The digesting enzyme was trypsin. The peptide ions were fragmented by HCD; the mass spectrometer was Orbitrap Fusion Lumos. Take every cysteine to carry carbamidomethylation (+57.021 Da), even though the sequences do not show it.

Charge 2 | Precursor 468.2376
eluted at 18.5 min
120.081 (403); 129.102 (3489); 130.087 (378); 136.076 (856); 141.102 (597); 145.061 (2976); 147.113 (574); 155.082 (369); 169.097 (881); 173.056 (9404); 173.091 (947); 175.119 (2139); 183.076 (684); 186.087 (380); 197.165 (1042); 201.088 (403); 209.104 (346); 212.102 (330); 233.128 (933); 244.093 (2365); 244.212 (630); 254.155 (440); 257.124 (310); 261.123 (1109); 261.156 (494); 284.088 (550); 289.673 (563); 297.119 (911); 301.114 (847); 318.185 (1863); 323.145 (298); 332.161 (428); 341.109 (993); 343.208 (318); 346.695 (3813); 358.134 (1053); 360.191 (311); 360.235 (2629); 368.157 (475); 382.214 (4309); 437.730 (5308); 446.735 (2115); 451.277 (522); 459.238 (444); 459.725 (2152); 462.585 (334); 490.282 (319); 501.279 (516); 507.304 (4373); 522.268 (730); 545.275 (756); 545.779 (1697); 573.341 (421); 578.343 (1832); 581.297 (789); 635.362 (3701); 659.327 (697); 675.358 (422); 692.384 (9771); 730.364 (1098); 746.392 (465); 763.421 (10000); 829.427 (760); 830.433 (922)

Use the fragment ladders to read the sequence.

Since the precursor at m/z 468.2376 has charge 2+, its neutral mass is 934.461 Da.

Starting from water plus a proton (19.018), the y series reads from the C-terminus:
y1 175.119: +156.101 = R
y3 360.235: +185.116 = a gap that fits G + K (order open)
y4 507.304: +147.069 = F
y5 578.343: +71.039 = A
y6 635.362: +57.019 = G
y7 692.384: +57.022 = G
y8 763.421: +71.037 = A
What is left from the last y ion to MH+: 172.05 = a gap that fits D + G (order open)

b series (read from the N-terminus; start 1.007, a proton):
b? 173.056: +172.049 = a gap that fits D + G (order open)
b? 244.093: +71.037 = A
b? 301.114: +57.021 = G
b? 358.134: +57.020 = G

These steps get as far as <gap 172.049>AGGAF<gap 185.116>R, leaving the gaps open.

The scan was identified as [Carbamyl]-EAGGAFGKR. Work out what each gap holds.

172.049 = [Carbamyl]-E (calculated 172.048)
185.116 = GK (calculated 185.116)
The whole peptide comes to 934.462 Da, against 934.461 measured.

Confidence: 90%
Fragment annotation: 763.421 = y8, 692.384 = y7, 173.056 = b1, 507.304 = y4, 382.214 = y8^2, 346.695 = y7^2, 635.362 = y6, 145.061 = a1, 360.235 = y3, 244.093 = b2, 459.725 = precursor-NH3^2, 175.119 = y1, 318.185 = y6^2, 578.343 = y5, 358.134 = b4, 301.114 = b3, 289.673 = y5^2, 746.392 = y8-NH3, 254.155 = y4^2, 675.358 = y7-NH3, 120.081 = imm. F, 186.087 = int. AGG, 490.282 = y4-NH3, 343.208 = y3-NH3, 257.124 = int. AGGA